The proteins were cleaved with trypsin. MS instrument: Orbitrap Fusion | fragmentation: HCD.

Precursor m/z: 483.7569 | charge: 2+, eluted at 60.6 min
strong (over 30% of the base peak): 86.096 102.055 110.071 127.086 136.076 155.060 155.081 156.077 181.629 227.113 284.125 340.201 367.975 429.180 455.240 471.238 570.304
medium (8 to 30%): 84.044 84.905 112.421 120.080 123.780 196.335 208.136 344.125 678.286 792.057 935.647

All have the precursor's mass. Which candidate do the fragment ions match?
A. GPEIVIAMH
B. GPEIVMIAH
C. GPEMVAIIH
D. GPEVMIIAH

B; GPEIVMIAH. In terms of matched b and y ions, the counts are 6 for A, 8 for B, 4 for C and 6 for D.

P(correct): 0.99
Interpreted peaks: {"imm E-H2O": 84.044, "imm L/I": 86.096, "imm E": 102.055, "imm H": 110.071, "a2": 127.086, "b2": 155.081, "y1": 156.077, "y2": 227.113, "b3": 284.125, "y3": 340.201, "y8++": 455.240, "y4": 471.238, "y5": 570.304}